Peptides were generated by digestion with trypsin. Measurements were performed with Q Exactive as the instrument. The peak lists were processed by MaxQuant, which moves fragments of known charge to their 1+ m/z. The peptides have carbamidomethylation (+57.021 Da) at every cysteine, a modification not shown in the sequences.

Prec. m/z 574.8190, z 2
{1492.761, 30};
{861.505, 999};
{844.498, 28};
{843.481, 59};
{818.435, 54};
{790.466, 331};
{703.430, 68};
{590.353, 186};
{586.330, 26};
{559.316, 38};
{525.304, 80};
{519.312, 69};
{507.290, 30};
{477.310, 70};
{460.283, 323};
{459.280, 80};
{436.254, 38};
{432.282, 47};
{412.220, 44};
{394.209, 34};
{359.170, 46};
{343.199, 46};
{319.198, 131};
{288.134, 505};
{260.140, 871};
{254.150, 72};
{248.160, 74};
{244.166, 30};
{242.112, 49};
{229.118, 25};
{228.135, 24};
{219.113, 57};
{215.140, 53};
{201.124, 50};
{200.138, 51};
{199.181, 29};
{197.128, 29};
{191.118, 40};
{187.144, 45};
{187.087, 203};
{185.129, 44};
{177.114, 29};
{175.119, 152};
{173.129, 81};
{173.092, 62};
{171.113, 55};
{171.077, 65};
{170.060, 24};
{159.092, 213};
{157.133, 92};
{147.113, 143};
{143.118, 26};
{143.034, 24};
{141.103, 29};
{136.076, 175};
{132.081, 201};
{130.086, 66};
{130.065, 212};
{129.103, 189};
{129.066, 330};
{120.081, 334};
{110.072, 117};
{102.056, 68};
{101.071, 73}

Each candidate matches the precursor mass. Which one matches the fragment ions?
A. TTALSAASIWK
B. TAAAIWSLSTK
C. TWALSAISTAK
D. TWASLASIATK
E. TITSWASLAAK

Selected: D, TWASLASIATK. The counts of b and y ions that match are 1 for A, 3 for B, 8 for C, 11 for D and 2 for E.

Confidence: 0.99
Interpreted peaks:
y(1)	147.113
y(2)	248.160
y(3)	319.198
y(4)	432.282
y(5)	519.312
y(6)	590.353
y(7)	703.430
y(8)	790.466
y(9)	861.505
b(2)	288.134
b(3)	359.170
y(1)-18	129.103
y(1)-17	130.086
a(2)	260.140
internal LA-28	157.133
internal AT	173.092
internal SL-28	173.129
internal LA	185.129
internal SL	201.124
internal ASLA	343.199
imm(W)	159.092